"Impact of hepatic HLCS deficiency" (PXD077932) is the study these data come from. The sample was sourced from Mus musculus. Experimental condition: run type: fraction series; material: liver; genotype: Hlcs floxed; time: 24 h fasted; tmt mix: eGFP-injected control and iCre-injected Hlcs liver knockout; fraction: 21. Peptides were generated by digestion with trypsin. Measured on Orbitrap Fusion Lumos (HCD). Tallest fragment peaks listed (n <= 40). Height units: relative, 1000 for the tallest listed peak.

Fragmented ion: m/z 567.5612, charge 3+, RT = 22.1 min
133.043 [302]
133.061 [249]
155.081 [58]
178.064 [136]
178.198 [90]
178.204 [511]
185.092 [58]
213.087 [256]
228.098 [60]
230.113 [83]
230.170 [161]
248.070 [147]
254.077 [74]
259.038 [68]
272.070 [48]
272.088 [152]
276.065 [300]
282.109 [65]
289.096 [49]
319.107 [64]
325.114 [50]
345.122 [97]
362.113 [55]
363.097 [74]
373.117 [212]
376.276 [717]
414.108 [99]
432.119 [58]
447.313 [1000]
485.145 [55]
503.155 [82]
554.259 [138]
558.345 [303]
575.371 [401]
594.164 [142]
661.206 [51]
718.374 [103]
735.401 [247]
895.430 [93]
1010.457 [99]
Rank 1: DC[Carbamidomethyl]SC[Carbamidomethyl]APDC[Carbamidomethyl]C[Carbamidomethyl]QAK[TMT6plex] [99%]
Modified residues: carbamidomethylation on C2, carbamidomethylation on C4, carbamidomethylation on C8, carbamidomethylation on C9 and a TMT 6/10/11-plex tag on K12
Theoretical neutral mass: 1699.6625 Da
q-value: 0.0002
From protein: Alanine--glyoxylate aminotransferase 2, mitochondrial (Agxt2, Q3UEG6)
Location: 250-261
Protein's organism: Mus musculus
Order not shown by the fragments: D1-C2, C4-A5
Fragment assignments: 447.313 -> y2, 376.276 -> y1, 575.371 -> y3, 558.345 -> y3-NH3, 133.043 -> imm C(cam), 276.065 -> b2, 213.087 -> int(PD), 735.401 -> y4, 373.117 -> int(PDC[Carbamidomethyl]), 230.170 -> cleaved tag, 248.070 -> a2, 594.164 -> b5, 554.259 -> y7++, 718.374 -> y4-NH3, 1010.457 -> y6, 895.430 -> y5, 363.097 -> b3, 319.107 -> int(SC[Carbamidomethyl]A), 185.092 -> int(PD-CO), 661.206 -> int(PDC[Carbamidomethyl]C[Carbamidomethyl]Q), 289.096 -> int(C[Carbamidomethyl]Q)